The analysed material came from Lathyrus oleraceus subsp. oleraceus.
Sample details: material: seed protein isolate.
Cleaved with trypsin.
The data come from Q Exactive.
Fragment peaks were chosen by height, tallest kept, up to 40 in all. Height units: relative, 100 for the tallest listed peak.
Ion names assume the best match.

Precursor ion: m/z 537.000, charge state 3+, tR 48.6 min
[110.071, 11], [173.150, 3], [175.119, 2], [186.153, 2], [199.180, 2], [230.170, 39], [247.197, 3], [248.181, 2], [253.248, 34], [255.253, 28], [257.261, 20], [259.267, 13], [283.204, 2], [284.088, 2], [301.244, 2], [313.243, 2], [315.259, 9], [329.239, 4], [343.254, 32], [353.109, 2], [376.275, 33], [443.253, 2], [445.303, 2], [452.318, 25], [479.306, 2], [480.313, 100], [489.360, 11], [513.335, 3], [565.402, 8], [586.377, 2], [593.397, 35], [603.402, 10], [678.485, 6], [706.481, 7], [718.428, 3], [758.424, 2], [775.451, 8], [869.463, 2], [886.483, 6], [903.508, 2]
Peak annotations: y1 at 376.275, y2 at 489.360, y3 at 603.402, y4 at 718.428, y5 at 775.451, y6 at 903.508, b1 at 343.254, b2 at 480.313, b3 at 593.397, b4 at 706.481, y3-17 at 586.377, y5-17 at 758.424, y6-17 at 886.483, y6-18^2 at 443.253, a1 at 315.259, a2 at 452.318, a3 at 565.402, a4 at 678.485, Imm-H at 110.071, cleaved tag at 230.170
Ranked matches:
1. (tmt)-LHLIQGDNLK(tmt) - firm
PTMs: a TMT 6/10/11-plex tag on the N-terminus and a TMT 6/10/11-plex tag on K10
Calculated monoisotopic mass: 1607.9765 Da
Share of listed intensity explained: 73%
Bonds covered: 9 of 9
Protein match: Plant/T31B5-30 protein (KIW84_023854, A0A9D5BCE7)
Position in protein: 518-527